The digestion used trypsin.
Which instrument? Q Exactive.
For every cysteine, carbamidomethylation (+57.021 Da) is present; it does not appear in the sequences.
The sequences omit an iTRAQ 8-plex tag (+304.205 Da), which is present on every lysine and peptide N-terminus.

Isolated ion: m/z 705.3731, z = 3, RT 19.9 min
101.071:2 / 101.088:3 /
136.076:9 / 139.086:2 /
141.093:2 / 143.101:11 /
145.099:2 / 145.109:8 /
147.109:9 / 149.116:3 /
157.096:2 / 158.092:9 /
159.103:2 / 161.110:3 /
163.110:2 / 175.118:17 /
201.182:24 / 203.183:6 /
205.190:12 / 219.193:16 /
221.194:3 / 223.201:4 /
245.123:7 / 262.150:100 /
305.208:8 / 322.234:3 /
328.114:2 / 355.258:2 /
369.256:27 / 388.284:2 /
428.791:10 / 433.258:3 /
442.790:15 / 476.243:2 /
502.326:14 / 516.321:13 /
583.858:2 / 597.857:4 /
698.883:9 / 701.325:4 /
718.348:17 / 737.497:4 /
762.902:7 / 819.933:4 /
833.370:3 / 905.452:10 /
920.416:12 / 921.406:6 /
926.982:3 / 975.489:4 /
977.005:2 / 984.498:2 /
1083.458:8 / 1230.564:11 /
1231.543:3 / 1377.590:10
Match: KFFYSDQNVDSR (confidence 0.99)
Molecular formula: C81[13C]14H144N24[15N]2O28
Theoretical neutral mass: 2113.1054 Da
Intensity explained: 60%
Bond coverage: 10 of 11
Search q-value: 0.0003
Measured neutral mass: 2113.097 Da
Labelled peaks: Q immonium 101.071, Y immonium 136.076, y1-NH3 158.092, y1 175.118, y2-NH3 245.123, y2 262.150, cleaved tag 305.208, b1 2+ 369.256, b2 2+ 442.790, y4 476.243, b3 2+ 516.321, b4 2+ 597.857, b6 2+ 698.883, y6-NH3 701.325, y6 718.348, b1 737.497, b7 2+ 762.902, b8 2+ 819.933, y7 833.370, y8 920.416, b10 2+ 926.982, y9 1083.458, y11 1377.590